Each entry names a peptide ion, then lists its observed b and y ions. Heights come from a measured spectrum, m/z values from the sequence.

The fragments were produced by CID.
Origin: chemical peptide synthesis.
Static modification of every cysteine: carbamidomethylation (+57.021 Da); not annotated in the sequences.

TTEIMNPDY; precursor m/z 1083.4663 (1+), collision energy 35
(332.145 3) "b3"
(394.161 27) "y3"
(445.229 9) "b4"
(508.204 38) "y4"
(576.270 11) "b5"
(639.244 25) "y5"
(690.313 100) "b6"
(752.328 13) "y6"
(787.365 9) "b7"
(881.371 15) "y7"
(902.392 51) "b8"

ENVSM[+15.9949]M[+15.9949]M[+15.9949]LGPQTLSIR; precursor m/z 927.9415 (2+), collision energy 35
(375.235 27) "y3"
(488.319 21) "y4"
(566.313 6) "y10++"
(577.229 15) "b5"
(589.367 21) "y5"
(639.831 18) "y11++"
(713.349 33) "y12++"
(717.425 12) "y6"
(724.264 12) "b6"
(756.865 45) "y13++"
(806.399 36) "y14++"
(814.478 55) "y7"
(863.420 39) "y15++"
(871.299 100) "b7"
(984.383 36) "b8"
(1131.619 6) "y10"
(1138.458 3) "b10"
(1266.516 18) "b11"
(1278.654 9) "y11"
(1425.690 3) "y12"
(1480.648 21) "b13"
(1512.722 12) "y13"
(1567.680 6) "b14"
(1680.764 6) "b15"

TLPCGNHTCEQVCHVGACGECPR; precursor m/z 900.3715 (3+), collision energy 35
(701.295 2) "y12++"
(778.297 1) "y6"
(829.845 100) "y14++"
(847.845 4) "b14++"
(849.334 2) "y7"
(906.356 5) "y8"
(960.384 2) "y16++"
(1005.424 3) "y9"
(1028.914 1) "y17++"
(1114.446 3) "y19++"
(1194.461 1) "y20++"
(1242.988 15) "y21++"
(1299.530 3) "y22++"

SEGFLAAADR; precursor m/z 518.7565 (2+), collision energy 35
(175.119 3) "y1"
(217.082 25) "b2"
(274.103 15) "b3"
(290.146 10) "y2"
(308.674 3) "y6++"
(361.183 34) "y3"
(382.208 1) "y7++"
(410.719 12) "y8++"
(421.172 30) "b4"
(432.220 60) "y4"
(475.241 6) "y9++"
(503.257 100) "y5"
(534.256 25) "b5"
(605.293 21) "b6"
(616.341 87) "y6"
(676.330 16) "b7"
(747.367 8) "b8"
(763.410 13) "y7"
(820.431 91) "y8"
(862.394 6) "b9"

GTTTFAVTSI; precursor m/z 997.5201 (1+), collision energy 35
(419.250 4) "y4"
(490.287 8) "y5"
(508.240 4) "b5"
(579.277 18) "b6"
(637.356 6) "y6"
(678.346 75) "b7"
(738.403 8) "y7"
(779.393 75) "b8"
(839.451 6) "y8"
(866.425 100) "b9"
(940.499 6) "y9"

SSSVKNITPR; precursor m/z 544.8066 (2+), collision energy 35
(175.119 15) "y1"
(245.137 3) "b5++"
(262.103 5) "b3"
(272.172 23) "y2"
(302.158 1) "b6++"
(361.172 7) "b4"
(364.724 21) "y6++"
(373.219 32) "y3"
(409.224 2) "b8++"
(414.259 16) "y7++"
(457.751 36) "b9++"
(486.303 29) "y4"
(489.267 8) "b5"
(501.291 15) "y9++"
(600.346 100) "y5"
(603.310 9) "b6"
(716.394 15) "b7"
(728.441 67) "y6"
(817.441 13) "b8"
(827.510 10) "y7"
(914.542 21) "y8"

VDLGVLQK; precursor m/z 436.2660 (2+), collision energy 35
(147.113 4) "y1"
(215.103 36) "b2"
(275.171 3) "y2"
(328.187 13) "b3"
(329.218 19) "y6++"
(385.208 4) "b4"
(386.732 1) "y7++"
(388.255 22) "y3"
(484.277 11) "b5"
(487.324 8) "y4"
(544.345 58) "y5"
(597.361 4) "b6"
(657.429 100) "y6"
(725.419 7) "b7"
(772.456 20) "y7"

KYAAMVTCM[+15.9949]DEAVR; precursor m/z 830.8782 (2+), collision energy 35
(274.187 6) "y2"
(292.166 5) "b2"
(345.224 18) "y3"
(363.203 7) "b3"
(434.240 9) "b4"
(474.267 28) "y4"
(499.208 2) "y8++"
(536.735 4) "b9++"
(548.742 4) "y9++"
(565.280 23) "b5"
(589.294 11) "y5"
(594.248 2) "b10++"
(614.262 2) "y10++"
(649.781 2) "y11++"
(658.770 1) "b11++"
(664.349 45) "b6"
(685.299 5) "y12++"
(694.288 2) "b12++"
(736.329 10) "y6"
(743.822 1) "b13++"
(765.396 19) "b7"
(766.831 19) "y13++"
(896.360 28) "y7"
(925.427 6) "b8"
(997.408 100) "y8"
(1072.462 2) "b9"
(1096.476 56) "y9"
(1187.489 22) "b10"
(1227.517 30) "y10"
(1298.554 19) "y11"
(1316.532 7) "b11"
(1369.591 27) "y12"
(1387.569 3) "b12"
(1486.637 12) "b13"
(1532.654 11) "y13"

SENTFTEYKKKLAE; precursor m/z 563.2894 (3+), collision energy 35
(217.082 13) "b2"
(331.125 1) "b3"
(432.173 3) "b4"
(440.269 5) "y7++"
(550.748 4) "b9++"
(555.314 3) "y9++"
(628.848 10) "y10++"
(679.372 16) "y11++"
(680.289 19) "b6"
(736.393 100) "y12++"
(770.904 10) "b13++"
(800.914 5) "y13++"

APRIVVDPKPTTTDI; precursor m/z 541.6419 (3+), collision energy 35
(247.129 10) "y2"
(348.177 2) "y3"
(376.227 8) "b7++"
(436.740 7) "y8++"
(488.801 4) "b9++"
(494.253 2) "y9++"
(587.851 2) "b11++"
(636.419 2) "b6"
(638.375 7) "b12++"
(647.325 4) "y6"
(688.898 33) "b13++"
(746.412 100) "b14++"
(751.446 11) "b7"
(872.472 2) "y8"

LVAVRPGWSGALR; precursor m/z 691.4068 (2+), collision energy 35
(213.160 5) "b2"
(284.197 7) "b3"
(383.265 3) "b4"
(416.262 2) "y4"
(422.227 3) "y8++"
(500.278 4) "y9++"
(503.294 5) "y5"
(512.290 2) "b10++"
(539.366 30) "b5"
(547.809 3) "b11++"
(549.812 4) "y10++"
(585.331 5) "y11++"
(604.351 2) "b12++"
(634.865 2) "y12++"
(746.394 3) "y7"
(843.447 100) "y8"
(879.520 5) "b8"
(966.552 4) "b9"
(1023.573 4) "b10"
(1094.611 12) "b11"
(1207.695 24) "b12"

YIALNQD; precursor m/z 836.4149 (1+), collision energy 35
(262.103 8) "y2"
(277.155 12) "b2"
(348.192 23) "b3"
(376.146 64) "y3"
(461.276 21) "b4"
(489.230 38) "y4"
(560.267 90) "y5"
(575.319 84) "b5"
(673.352 6) "y6"
(703.377 100) "b6"